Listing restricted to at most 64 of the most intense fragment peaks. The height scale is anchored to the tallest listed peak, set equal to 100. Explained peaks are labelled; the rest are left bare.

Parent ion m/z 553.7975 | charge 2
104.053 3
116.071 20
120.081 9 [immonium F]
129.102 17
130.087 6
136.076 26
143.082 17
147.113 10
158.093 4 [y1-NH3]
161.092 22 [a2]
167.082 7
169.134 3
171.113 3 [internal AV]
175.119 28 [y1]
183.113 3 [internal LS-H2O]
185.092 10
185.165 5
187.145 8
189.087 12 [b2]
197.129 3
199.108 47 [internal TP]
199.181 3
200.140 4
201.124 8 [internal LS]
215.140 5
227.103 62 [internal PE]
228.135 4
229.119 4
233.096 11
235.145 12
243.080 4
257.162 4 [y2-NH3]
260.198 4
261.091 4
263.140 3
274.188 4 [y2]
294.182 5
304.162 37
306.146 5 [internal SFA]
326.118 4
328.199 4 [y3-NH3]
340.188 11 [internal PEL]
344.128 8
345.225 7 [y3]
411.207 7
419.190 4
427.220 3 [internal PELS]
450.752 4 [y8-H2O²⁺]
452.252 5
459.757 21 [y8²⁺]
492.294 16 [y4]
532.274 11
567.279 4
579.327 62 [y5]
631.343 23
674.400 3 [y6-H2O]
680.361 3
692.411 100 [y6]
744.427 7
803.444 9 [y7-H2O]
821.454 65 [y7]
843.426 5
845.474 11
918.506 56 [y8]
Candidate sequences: {"STPELSFAVR": 0.99}
Modifications: none; Chemical formula: C49H79N13O16; Theoretical neutral mass: 1105.5768 Da; Matched intensity: 64%; Cleavages seen: 8 of 9; From protein: Phosphoglucomutase/phosphomannomutase, alpha/beta/alpha domain II (pgm, D5RAG9); Species: Fusobacterium nucleatum
Probably co-isolated: EMTIVLDER (2+, m/z 553.28): 261.091 [b2]; 304.162 [y2]; 419.190 [y3]; 532.274 [y4]; 631.343 [y5]; 744.427 [y6]; 845.474 [y7]

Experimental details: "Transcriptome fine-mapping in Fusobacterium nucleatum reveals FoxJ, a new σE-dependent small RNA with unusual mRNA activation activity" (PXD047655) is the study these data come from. The biological material was derived from Fusobacterium nucleatum subsp. nucleatum ATCC 23726. The sample: strain: ATCC 23726; material: cells; genome: NZ_CP028109.1. Protease used: trypsin. Peptides were fragmented with HCD and the spectra were recorded on Orbitrap Fusion.